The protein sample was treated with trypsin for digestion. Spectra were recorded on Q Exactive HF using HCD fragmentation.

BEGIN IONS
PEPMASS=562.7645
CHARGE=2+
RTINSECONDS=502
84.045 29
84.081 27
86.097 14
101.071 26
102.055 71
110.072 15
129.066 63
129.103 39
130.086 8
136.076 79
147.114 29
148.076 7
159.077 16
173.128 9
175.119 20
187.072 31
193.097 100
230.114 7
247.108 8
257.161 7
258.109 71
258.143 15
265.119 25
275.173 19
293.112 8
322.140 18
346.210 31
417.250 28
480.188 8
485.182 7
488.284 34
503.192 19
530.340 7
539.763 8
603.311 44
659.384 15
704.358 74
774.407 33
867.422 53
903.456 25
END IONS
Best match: AGEYTDAAAQK
Certainty: secure
Lower-ranked matches: none
Formula: C47H73N13O19
Calculated monoisotopic mass: 1123.5146 Da
Precursor mass error: -0.1 ppm
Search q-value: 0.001
Annotation:
147.114	y1+
275.173	y2+
346.210	y3+
417.250	y4+
488.284	y5+
603.311	y6+
704.358	y7+
867.422	y8+
129.066	b2+
258.109	b3+
129.103	y1-H2O+
130.086	y1-NH3+
257.161	y2-H2O+
258.143	y2-NH3+
101.071	a2+
230.114	a3+
159.077	int. GE-CO
187.072	int. GE
247.108	int. YT-H2O
265.119	int. YT
293.112	int. EY
84.045	immonium E-H2O
84.081	immonium K-NH3
102.055	immonium E
136.076	immonium Y